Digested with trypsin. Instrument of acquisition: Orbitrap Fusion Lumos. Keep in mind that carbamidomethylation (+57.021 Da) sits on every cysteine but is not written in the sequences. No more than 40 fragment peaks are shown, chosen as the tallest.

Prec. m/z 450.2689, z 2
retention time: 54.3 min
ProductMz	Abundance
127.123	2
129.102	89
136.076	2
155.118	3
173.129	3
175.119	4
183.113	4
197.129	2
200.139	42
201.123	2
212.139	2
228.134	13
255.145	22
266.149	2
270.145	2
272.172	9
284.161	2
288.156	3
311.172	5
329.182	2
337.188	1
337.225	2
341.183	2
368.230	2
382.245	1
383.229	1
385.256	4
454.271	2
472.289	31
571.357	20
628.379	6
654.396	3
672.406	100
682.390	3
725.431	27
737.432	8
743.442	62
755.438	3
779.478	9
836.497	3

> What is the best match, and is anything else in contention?
VQSLSLPR (prob. 0.98)

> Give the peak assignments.
175.12: y1 | 272.17: y2 | 385.26: y3 | 472.29: y4 | 672.41: y6 | 228.13: b2 | 255.15: y2-17 | 368.23: y3-17 | 654.40: y6-18 | 200.14: a2 | 173.13: int(SL-28) | 183.11: int(SL-18) | 201.12: int(SL) | 270.15: int(SLS-18) | 288.16: int(SLS) | 311.17: int(QSL-18) | 329.18: int(QSL)

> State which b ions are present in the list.
b2.

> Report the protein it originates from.
PDZ domain-containing protein (g.13241, A0A1B6FUA5, Cuerna arida), residues 260 to 267 (other genes whose proteins hold it: 1).

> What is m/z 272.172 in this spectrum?
m/z 272.172 is assigned as y2, that is, the last 2 residues (PR), charge 1+.

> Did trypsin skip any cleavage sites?
There are none.